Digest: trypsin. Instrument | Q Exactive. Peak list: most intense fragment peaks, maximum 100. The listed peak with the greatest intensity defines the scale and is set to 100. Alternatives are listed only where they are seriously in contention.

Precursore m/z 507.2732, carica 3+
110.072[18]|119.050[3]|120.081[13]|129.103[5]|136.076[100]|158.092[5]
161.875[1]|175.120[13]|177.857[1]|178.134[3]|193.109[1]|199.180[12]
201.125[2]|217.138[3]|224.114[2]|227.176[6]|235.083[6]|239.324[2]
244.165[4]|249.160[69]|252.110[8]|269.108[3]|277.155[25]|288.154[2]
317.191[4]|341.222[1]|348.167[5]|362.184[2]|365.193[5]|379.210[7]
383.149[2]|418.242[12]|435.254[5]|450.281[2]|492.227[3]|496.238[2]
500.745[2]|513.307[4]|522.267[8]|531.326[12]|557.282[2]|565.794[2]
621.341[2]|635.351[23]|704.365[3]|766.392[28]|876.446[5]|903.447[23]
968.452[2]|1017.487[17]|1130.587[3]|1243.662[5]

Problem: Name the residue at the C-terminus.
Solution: Arginine, R.

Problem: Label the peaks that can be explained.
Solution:
immonium H 110.072
immonium F 120.081
immonium Y 136.076
y1-NH3 158.092
y1 175.120
int. IL-CO 199.180
int. NH-CO 224.114
int. IL 227.176
a2 249.160
int. NH 252.110
int. HM 269.108
b2 277.155
y3-NH3 362.184
int. LNH 365.193
y3 379.210
int. NHM 383.149
y8-NH3 2+ 500.745
y4 522.267
y9-NH3 2+ 557.282
y9 2+ 565.794
y5 635.351
y6 766.392
y7 903.447
y8 1017.487
y9 1130.587
y10 1243.662

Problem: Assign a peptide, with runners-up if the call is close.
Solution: LYILNHMLE[Methyl]GFR [very likely, 90%]

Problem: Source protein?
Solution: Oligopeptidase PepF (pepF, O31605), residues 509 to 520.